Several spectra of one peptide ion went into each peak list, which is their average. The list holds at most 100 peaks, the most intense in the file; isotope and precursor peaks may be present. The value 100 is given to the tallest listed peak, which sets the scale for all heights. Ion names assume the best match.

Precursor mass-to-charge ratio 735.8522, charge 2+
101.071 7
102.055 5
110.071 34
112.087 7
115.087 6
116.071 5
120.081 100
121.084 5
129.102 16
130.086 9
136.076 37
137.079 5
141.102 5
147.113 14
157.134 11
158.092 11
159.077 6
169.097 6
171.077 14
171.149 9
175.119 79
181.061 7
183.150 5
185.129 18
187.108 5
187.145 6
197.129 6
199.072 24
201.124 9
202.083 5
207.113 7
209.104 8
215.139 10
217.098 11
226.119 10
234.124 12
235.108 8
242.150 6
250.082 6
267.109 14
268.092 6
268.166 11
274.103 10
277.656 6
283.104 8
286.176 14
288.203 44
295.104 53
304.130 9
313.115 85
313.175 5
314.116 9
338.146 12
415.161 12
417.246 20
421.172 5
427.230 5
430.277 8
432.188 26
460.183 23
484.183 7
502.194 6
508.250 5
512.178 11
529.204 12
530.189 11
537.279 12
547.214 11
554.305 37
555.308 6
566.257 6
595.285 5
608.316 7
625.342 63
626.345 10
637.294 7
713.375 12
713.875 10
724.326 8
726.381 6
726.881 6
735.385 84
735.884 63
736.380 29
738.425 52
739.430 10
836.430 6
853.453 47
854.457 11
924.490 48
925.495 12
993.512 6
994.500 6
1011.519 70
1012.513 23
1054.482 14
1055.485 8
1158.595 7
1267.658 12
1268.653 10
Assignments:
- immonium F, 120.081
- b3, 313.115
- y1, 175.119
- y9, 1011.519
- y5, 625.342
- b3-H2O, 295.104
- y6, 738.425
- y8, 924.490
- y7, 853.453
- y2, 288.203
- y4, 554.305
- immonium H, 110.071
- a4, 432.188
- b2, 199.072
- y9 M+1, 1012.513
- b4, 460.183
- y3, 417.246
- int IA, 185.129
- int HE, 267.109
- a2, 171.077
- y4-NH3, 537.279
- b5-H2O, 529.204
- int AHE, 338.146
- y8 M+1, 925.495
- y1-NH3, 158.092
- int FS-H2O, 217.098
- b5-NH3, 530.189
- int IA-CO, 157.134
- b5, 547.214
- y7 M+1, 854.457
- int SAD, 274.103
- y6 M+1, 739.430
- y5 M+1, 626.345
- b3 M+1, 314.116
- int FS, 235.108
- int AH, 209.104
- int FS-CO, 207.113
- y10, 1158.595
- immonium R-NH3, 112.087
- b2-H2O, 181.061
- y5-NH3, 608.316
- int SA, 159.077
- y9-NH3, 994.500
- y7-NH3, 836.430
- y9-H2O, 993.512
- y4 M+1, 555.308
- int SN, 202.083
- immonium E, 102.055
- int FSAD, 421.172
- immonium F M+1, 121.084
- y7(2+), 427.230
Peptide call: Q[Gln->pyro-Glu]SNFSADIAHEIR (firm, 99%)
Theoretical neutral mass: 1469.6899 Da
Share of listed intensity explained: 66%

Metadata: The sample under study is from Escherichia coli. The technique used to fragment the peptides was HCD.